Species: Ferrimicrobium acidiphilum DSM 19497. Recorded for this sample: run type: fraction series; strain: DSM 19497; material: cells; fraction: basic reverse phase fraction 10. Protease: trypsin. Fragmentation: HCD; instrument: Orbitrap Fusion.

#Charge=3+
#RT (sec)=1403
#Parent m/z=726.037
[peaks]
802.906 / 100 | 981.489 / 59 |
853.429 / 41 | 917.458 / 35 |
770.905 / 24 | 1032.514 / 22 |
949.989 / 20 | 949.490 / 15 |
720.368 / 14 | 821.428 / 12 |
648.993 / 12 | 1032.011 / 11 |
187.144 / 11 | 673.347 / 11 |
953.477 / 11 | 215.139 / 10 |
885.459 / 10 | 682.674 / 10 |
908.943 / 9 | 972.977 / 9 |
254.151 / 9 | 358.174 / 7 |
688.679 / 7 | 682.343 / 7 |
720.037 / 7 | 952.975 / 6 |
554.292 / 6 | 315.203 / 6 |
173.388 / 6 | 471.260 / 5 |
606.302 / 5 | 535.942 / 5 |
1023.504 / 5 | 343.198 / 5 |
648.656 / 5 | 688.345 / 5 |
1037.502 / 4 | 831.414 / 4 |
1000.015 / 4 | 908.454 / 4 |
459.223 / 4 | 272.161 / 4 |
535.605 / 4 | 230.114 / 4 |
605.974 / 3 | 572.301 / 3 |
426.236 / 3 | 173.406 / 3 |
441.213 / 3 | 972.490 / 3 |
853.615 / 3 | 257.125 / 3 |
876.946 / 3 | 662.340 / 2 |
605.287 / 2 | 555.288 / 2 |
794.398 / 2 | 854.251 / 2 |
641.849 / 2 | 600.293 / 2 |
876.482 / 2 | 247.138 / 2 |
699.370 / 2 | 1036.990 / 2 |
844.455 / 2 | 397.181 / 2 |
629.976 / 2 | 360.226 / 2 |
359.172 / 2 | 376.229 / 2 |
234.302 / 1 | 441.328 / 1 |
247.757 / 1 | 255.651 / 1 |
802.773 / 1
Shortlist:
- ITGAQTPNAIM[Oxidation]GYTNRPQAR 90%
Protein: N,N-dimethylformamidase beta subunit-like C-terminal domain-containing protein (FEAC_25180, A0A0D8FRJ6) | Species: Ferrimicrobium acidiphilum | Precursor neutral mass: 2175.089 Da | Stretches of unproven order: P7-I10, M11-R16, P17-R20
Fragment ions:
a2: 187.144
b2: 215.139
int QT: 230.114
b3-H2O: 254.151
int GAQ: 257.125
b3: 272.161
a4: 315.203
b4: 343.198
int TGAQ: 358.174
int QTPN: 441.213
b5: 471.260
b6-H2O: 554.292
b6: 572.301
y10^2: 605.287
y12-H2O^2: 688.345
precursor-H2O^3: 720.037
precursor-NH3^3: 720.368
y14-CH4SO^2: 770.905
y14-NH3^2: 794.398
y14^2: 802.906
b16^2: 853.429
y16-CH4SO^2: 885.459
y16-H2O^2: 908.454
y16-NH3^2: 908.943
y16^2: 917.458
y18-CH4SO^2: 949.490
y18-CH4SO^2 isotope: 949.989
y17^2: 952.975
y17^2 isotope: 953.477
y18-H2O^2: 972.490
y18-NH3^2: 972.977
y18^2: 981.489
y19-CH4SO^2: 1000.015
y19-NH3^2: 1023.504
y19^2: 1032.011
y19^2 isotope: 1032.514